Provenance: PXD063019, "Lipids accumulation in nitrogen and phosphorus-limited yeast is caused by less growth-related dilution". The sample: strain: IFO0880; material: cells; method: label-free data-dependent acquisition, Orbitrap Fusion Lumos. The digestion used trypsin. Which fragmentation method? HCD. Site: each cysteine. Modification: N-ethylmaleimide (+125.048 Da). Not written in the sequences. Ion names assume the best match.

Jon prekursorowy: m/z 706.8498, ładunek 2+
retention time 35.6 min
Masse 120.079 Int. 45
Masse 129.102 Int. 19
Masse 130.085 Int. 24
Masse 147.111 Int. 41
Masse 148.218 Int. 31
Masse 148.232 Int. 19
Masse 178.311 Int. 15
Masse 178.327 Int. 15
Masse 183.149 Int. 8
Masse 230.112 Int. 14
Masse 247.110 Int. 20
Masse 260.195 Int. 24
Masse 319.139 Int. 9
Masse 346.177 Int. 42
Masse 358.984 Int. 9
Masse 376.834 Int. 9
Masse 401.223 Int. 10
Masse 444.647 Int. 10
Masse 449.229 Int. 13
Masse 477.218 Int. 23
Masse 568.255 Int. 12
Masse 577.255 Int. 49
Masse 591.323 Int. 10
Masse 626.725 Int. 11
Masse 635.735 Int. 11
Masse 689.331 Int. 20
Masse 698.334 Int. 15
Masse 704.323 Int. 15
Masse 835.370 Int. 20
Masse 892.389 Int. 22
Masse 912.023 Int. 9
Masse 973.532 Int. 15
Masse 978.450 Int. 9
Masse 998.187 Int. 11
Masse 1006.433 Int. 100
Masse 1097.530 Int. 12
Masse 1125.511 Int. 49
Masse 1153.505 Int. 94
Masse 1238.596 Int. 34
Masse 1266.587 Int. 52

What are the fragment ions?
y1: 147.111
y2: 260.195
y8 2+: 449.229
b7: 704.323
b8: 835.370
b9: 892.389
b10: 1006.433
b11: 1153.505
b11 2+: 577.255
b12: 1266.587
y1-H2O: 129.102
y1-NH3: 130.085
b11-H2O 2+: 568.255
a11: 1125.511
a12: 1238.596
parent-NH3 2+: 698.334
internal GNF: 319.139
imm. F: 120.079

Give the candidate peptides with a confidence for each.
SRGNTSTMGNFIK
Confidence: very strong, 99%

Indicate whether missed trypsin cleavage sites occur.
1, after R2.

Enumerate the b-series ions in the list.
b7, b8, b9, b10, b11 and b12.

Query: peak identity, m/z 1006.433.
What appears at m/z 1006.433 is b10, namely the first 10 residues (SRGNTSTMGN), charge 1+.

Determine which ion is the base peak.
That's b10 at m/z 1006.433, in other words the first 10 residues (SRGNTSTMGN), charge 1+.